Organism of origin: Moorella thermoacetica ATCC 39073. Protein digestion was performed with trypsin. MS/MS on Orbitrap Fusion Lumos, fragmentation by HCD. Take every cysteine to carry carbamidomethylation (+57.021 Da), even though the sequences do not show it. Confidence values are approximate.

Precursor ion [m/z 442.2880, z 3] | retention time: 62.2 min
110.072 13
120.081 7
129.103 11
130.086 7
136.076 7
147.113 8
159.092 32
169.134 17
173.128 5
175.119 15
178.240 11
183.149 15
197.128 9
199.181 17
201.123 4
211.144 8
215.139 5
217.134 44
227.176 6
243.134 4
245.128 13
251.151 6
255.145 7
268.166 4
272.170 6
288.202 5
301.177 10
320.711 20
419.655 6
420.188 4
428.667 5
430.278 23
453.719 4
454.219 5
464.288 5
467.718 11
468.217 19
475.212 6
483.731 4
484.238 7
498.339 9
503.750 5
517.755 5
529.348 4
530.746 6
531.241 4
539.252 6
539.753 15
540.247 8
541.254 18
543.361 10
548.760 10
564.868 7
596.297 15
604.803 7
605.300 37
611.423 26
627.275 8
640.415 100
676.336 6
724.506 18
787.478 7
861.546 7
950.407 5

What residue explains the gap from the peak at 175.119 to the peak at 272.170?
The residue mass of proline (P) is 97.053, which matches the gap of 97.051.

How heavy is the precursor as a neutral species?
Using (m/z − 1.00728) × 3, the mass is 1323.842 Da.

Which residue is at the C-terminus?
Arginine, i.e. R.

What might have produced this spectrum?
1. PVAPVHILIIPR (high)

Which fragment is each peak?
110.072 imm. H
169.134 a2
175.119 y1
197.128 b2
255.145 y2-NH3
268.166 b3
272.170 y2
301.177 b6++
464.288 b5
498.339 y4
529.348 y9++
564.868 y10++
611.423 y5
724.506 y6

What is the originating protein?
Histidine triad (HIT) protein (Moth_0589, Q2RKX0), residues 34 to 45; the same sequence is also encoded elsewhere (other genes: 2).

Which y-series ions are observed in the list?
y1, y2, y4, y5, y6, y9 and y10.